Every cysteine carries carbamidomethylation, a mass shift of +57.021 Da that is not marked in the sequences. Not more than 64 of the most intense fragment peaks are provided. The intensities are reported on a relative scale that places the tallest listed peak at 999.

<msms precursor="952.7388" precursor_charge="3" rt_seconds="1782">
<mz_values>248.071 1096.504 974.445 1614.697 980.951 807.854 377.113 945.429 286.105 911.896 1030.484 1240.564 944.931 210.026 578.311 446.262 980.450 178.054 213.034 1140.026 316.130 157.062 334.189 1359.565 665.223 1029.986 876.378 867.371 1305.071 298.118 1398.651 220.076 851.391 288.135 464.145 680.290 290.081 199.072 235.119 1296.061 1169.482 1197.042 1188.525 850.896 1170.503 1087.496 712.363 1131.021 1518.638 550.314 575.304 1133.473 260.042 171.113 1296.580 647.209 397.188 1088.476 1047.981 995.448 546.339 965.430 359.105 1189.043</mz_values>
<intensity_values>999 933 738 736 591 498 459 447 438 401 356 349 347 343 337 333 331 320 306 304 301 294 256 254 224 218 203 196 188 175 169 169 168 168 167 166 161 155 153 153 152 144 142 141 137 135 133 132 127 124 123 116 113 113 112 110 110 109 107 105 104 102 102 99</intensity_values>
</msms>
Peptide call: SCESNSPFPVHPGTPECCTHEGLEK (secure, 99%)
Modified residues: only the fixed ones
Calculated monoisotopic mass: 2855.1949 Da
Precursor mass error: -0.1 ppm
Backbone bonds with an ion: 14 of 24
Taxon: Bos taurus
Precursor neutral mass: 2855.195 Da
Fragment ions:
ion	m/z
b2	248.071
y19++	1096.504
y17++	974.445
y14	1614.697
y14++	807.854
b3	377.113
y22++	1240.564
int(PFPVH)	578.311
y4	446.262
y20++	1140.026
int(PVH)	334.189
y11	1359.565
b6	665.223
y15++	876.378
y15-H2O++	867.371
y23++	1305.071
a2	220.076
b4	464.145
y11++	680.290
int(CE)	290.081
int(HP)	235.119
y23-H2O++	1296.061
y21++	1197.042
y21-NH3++	1188.525
y19-H2O++	1087.496
y6	712.363
y20-H2O++	1131.021
y5	575.304
y9	1133.473
int(GL)	171.113
y23-NH3++	1296.580
b6-H2O	647.209
y18++	1047.981
y17-H2O++	965.430
b3-H2O	359.105

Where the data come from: Material from Homo sapiens was analysed. Recorded for this sample: material: conditioned medium; extract: GFP-trap immunoprecipitation after DTBP cross-linking. Protease: trypsin. MS instrument: Q Exactive HF | fragmentation: HCD.